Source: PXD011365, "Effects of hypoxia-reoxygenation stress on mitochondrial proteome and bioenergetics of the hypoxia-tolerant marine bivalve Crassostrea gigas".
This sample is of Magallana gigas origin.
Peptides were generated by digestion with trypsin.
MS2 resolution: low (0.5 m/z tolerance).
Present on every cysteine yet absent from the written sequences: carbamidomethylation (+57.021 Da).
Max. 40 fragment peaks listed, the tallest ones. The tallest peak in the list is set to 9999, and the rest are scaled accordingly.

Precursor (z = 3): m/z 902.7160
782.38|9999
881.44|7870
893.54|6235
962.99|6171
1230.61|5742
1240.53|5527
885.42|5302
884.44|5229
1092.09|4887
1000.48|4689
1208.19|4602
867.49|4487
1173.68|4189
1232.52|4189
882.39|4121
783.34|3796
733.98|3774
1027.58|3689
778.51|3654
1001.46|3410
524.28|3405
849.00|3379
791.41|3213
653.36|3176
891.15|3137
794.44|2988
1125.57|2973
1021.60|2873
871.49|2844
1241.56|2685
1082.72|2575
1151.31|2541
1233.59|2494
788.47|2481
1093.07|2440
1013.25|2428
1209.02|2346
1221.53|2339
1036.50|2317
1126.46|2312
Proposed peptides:
1. KYPM[Oxidation]EPMEEWEDDEVEEYITK (0.65)
2. KYPMEPM[Oxidation]EEWEDDEVEEYITK (0.30)
These differ only in where the modification sits.
Observed mass: 2705.126 Da
Assignments, assuming the first: 524.28 [y4], 653.36 [y5], 733.98 [b11^2+], 778.51 [y12^2+], 782.38 [y6], 783.34 [y6 iso1], 791.41 [b12^2+], 849.00 [b13^2+], 881.44 [y7], 882.39 [y7 iso1], 962.99 [b15^2+], 1021.60 [y16^2+], 1027.58 [b16^2+], 1092.09 [b17^2+], 1125.57 [y9], 1126.46 [y9 iso1], 1173.68 [b18^2+], 1208.19 [y19^2+], 1240.53 [y10], 1241.56 [y10 iso1]